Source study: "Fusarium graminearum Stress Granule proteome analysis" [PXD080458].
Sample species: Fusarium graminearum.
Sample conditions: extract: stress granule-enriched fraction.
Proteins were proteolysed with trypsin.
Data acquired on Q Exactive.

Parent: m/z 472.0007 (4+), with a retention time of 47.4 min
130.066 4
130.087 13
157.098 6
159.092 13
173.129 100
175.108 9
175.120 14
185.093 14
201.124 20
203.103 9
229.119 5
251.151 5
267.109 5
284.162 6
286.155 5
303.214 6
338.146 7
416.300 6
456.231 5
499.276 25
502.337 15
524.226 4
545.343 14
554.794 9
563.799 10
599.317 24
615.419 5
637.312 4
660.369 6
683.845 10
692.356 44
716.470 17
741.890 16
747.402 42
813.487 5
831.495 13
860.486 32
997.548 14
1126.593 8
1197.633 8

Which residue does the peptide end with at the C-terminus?
R = arginine.

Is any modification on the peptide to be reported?
No, nothing to report.

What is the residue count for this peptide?
Length: 16 residues.

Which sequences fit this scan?
SLTTVWAEHLSDEIKR, very high, 99%

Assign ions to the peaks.
* 173.129 = a2
* 692.356 = y11^2
* 747.402 = y6
* 860.486 = y7
* 499.276 = y8^2
* 599.317 = y10^2
* 201.124 = b2
* 741.890 = y12^2
* 997.548 = y8
* 545.343 = y4
* 175.120 = y1
* 185.093 = internal TT-H2O
* 159.092 = immonium W
* 683.845 = y11-NH3^2
* 563.799 = y9^2
* 203.103 = internal TT
* 554.794 = y9-H2O^2
* 175.108 = internal TT-CO
* 1197.633 = y10
* 1126.593 = y9
* 338.146 = internal AEH
* 284.162 = b3-H2O
* 303.214 = y2
* 660.369 = y5
* 416.300 = y3
* 267.109 = internal EH
* 286.155 = internal VW
* 251.151 = internal HL
* 524.226 = internal WAEH

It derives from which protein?
Large ribosomal subunit protein uL3 (FUG_LOCUS356279, A0A2H3FGC8, Gibberella zeae), residues 101 to 116.

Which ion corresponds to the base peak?
Assignment for m/z 173.129: a2, i.e. the first 2 residues (SL), charge 1+, minus CO.

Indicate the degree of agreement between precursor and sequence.
m/z calculated: 472.0008. Resulting error: -0.2 ppm.